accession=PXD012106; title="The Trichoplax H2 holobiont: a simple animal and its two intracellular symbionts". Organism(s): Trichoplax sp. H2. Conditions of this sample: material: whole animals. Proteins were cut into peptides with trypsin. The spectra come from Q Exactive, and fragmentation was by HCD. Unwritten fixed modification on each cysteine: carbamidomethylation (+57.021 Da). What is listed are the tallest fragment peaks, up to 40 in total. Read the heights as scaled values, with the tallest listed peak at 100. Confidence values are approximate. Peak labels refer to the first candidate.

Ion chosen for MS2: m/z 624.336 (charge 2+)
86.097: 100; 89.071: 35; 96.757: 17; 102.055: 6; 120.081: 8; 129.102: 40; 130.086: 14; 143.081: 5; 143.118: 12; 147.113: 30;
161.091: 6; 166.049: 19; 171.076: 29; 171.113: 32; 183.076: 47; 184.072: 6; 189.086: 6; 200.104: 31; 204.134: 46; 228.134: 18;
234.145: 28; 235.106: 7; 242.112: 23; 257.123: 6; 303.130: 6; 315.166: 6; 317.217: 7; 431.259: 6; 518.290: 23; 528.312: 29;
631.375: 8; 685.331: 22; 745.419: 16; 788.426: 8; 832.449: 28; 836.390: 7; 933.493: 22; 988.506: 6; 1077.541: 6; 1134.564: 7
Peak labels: [(86.097, "imm. L/I"), (129.102, "y1-18"), (130.086, "y1-17"), (143.118, "a2"), (147.113, "y1"), (161.091, "internal ST-28"), (171.076, "internal ST-18"), (171.113, "b2"), (189.086, "internal ST"), (204.134, "y2"), (228.134, "b3"), (303.130, "internal TSN"), (315.166, "b4"), (317.217, "y3"), (431.259, "y4"), (518.290, "y5"), (631.375, "y6"), (745.419, "y7"), (832.449, "y8"), (933.493, "y9"), (1077.541, "y11"), (1134.564, "y12")]
Possible sequences: {"LGGSTSNLSNIGK": "confident, 99%"}
Elemental formula: C51H90N16O20; Backbone bonds with an ion: 12 of 12; Protein match: Calponin-homology (CH) domain-containing protein (TRIADDRAFT_58054, B3S2K1); Position in protein: 961-973; Measured neutral mass: 1246.657 Da